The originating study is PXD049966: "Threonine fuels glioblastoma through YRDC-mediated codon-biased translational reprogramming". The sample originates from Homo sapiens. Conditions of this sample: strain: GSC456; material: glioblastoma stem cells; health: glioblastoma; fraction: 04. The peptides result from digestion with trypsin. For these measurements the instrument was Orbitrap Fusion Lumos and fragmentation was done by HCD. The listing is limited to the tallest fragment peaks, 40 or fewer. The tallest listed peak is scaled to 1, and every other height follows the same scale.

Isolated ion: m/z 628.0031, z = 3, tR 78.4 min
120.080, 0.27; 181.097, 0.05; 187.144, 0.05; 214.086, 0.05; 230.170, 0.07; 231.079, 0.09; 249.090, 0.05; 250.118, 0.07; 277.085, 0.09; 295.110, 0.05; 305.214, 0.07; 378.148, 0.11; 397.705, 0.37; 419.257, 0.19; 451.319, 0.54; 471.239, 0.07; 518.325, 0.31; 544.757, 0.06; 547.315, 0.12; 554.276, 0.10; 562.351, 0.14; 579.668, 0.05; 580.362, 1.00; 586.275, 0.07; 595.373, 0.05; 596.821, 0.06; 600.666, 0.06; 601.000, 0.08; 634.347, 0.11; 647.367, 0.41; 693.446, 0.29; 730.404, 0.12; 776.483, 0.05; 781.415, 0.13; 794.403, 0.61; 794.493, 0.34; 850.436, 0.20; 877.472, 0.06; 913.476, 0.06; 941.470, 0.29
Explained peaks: y2 580.362 | b4 794.403 | y1 451.319 | b3 647.367 | y4 794.493 | b2 518.325 | y3 693.446 | b5 941.470 | F immonium 120.080 | b1 419.257 | y2-H2O 562.351 | b4-CH4SO 730.404 | int M[Oxidation]T-H2O 231.079 | int EM[Oxidation] 277.085 | cleaved tag 305.214 | b5-CH4SO 877.472 | a5 913.476 | y4-H2O 776.483 | int M[Oxidation]F 295.110 | int M[Oxidation]T 249.090
Best hit: [TMTpro]-NVEM[Oxidation]FM[Oxidation]TIEK[TMTpro]
ID confidence: near certain
Elemental formula: C70[13C]14H138N14[15N]4O25S2 | Precursor error: +0.1 ppm | Protein's organism: Homo sapiens | Measured neutral mass: 1880.987 Da | Order taken from the database: none